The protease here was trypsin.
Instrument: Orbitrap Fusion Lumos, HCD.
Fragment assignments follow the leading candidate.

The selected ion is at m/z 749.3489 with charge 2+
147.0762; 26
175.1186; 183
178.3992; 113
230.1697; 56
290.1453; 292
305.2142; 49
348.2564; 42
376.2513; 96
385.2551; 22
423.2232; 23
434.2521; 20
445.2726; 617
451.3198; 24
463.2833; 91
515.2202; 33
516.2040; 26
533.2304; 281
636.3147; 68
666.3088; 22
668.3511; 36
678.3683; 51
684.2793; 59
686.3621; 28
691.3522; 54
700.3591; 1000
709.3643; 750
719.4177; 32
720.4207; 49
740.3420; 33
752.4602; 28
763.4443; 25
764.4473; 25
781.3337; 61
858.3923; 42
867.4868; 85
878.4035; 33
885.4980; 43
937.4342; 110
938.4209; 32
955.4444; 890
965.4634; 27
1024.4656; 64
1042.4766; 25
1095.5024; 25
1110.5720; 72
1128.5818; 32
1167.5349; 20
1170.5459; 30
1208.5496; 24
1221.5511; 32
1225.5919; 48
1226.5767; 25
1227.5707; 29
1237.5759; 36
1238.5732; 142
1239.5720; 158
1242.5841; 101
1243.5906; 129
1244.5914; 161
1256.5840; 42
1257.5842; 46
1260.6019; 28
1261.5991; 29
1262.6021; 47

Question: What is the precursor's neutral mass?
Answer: The m/z less the proton mass (1.00728), all multiplied by 2, is 1496.683 Da.

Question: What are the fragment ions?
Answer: 175.1186 = y1 +R | 290.1453 = y2 +D | 533.2304 = y4 +QD | 858.3923 = y7 +PLD | 955.4444 = y8 +P | 376.2513 = b1 +[+304.2071]-A | 965.4634 = b6 | 1208.5496 = b8 +QD | 515.2202 = y4-18 | 516.2040 = y4-17 | 937.4342 = y8-18 | 938.4209 = y8-17 | 1024.4656 = y9-98 | 445.2726 = b2-98 | 752.4602 = b5-98 | 867.4868 = b6-98 | 1110.5720 = b8-98 | 1225.5919 = b9-98 | 348.2564 = a1 | 700.3591 = precursor-98^2 | 740.3420 = precursor-18^2 | 423.2232 = internal PPLD | 666.3088 = internal PPLDQD | 684.2793 = internal PLDQDD | 305.2142 = whole tag

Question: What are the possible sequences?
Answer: {"[+304.2071]-AS[+79.9663]PPLDQDDR": 0.99}

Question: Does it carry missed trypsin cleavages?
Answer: Missed sites: 0.

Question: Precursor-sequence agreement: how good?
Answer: The calculated m/z equals 749.3489; accordingly, the error equals 0.0 ppm.